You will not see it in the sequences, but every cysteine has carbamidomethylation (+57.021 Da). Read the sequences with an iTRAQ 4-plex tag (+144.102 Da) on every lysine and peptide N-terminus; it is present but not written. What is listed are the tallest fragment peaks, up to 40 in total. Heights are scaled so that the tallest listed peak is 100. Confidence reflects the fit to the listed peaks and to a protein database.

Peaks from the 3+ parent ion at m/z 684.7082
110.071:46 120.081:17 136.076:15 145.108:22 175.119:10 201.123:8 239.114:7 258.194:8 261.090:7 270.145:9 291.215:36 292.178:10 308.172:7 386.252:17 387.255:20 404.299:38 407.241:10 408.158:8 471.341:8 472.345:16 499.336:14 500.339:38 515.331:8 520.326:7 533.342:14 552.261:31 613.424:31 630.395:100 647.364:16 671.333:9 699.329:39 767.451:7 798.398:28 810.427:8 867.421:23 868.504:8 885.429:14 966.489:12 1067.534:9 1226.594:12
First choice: FMEFVSVTVTHPELK 99%
PTMs: only the fixed ones; Calculated mass: 2051.1005 Da; Precursor error: +1.1 ppm; Intensity explained: 67%; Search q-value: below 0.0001; Order taken from the database: M2-E3, V7-V9
Assignments:
y4 630.395
immonium H 110.071
b4 699.329
y2 404.299
y1 291.215
b3 552.261
b5 798.398
b6-H2O 867.421
cleaved tag 145.108
immonium F 120.081
y3 533.342
b6 885.429
b7-H2O 966.489
b1 292.178
b8-H2O 1067.534
a4 671.333
y6 868.504
y3-H2O 515.331
int MEF 408.158
int VT 201.123
int TH 239.114
y5 767.451
int ME 261.090

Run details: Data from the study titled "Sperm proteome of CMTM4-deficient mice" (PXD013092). Origin (species): Mus musculus. Recorded for this sample: material: sperm; itraq mix: Cmtm4 knockout and wild type. Digested with trypsin. Instrument used: Q Exactive.